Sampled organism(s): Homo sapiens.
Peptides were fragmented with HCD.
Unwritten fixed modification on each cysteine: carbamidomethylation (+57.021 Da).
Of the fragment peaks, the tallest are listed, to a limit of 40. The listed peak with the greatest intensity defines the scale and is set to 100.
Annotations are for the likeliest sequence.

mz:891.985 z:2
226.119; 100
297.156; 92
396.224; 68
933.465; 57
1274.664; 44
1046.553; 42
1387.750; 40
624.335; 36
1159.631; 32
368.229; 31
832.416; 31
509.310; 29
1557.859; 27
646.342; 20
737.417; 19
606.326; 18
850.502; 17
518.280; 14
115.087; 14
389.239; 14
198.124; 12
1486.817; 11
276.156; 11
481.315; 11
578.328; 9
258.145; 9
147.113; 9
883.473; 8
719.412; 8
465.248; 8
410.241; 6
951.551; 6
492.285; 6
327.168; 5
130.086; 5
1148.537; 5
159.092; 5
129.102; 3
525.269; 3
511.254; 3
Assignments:
- 129.102: y1-H2O
- 130.086: y1-NH3
- 147.113: y1
- 159.092: Imm-W
- 198.124: a2
- 226.119: b2
- 258.145: y2-H2O
- 276.156: y2
- 297.156: b3
- 368.229: a4
- 389.239: y3
- 396.224: b4
- 481.315: a5
- 492.285: b5-NH3
- 509.310: b5
- 518.280: y4
- 606.326: b6-H2O
- 624.335: b6
- 646.342: y5
- 719.412: b7-H2O
- 737.417: b7
- 832.416: y6
- 850.502: b8
- 883.473: prec-NH3++
- 933.465: y7
- 951.551: b9
- 1046.553: y8
- 1159.631: y9
- 1274.664: y10
- 1387.750: y11
- 1486.817: y12
- 1557.859: y13
Peptide matches:
- PQAVLDLLTWQELEK: 99%
Formula: C82H131N19O25
Cleavages seen: 13 of 14
Taxon: Homo sapiens
Measured neutral mass: 1781.955 Da
Order not shown by the fragments: P1-Q2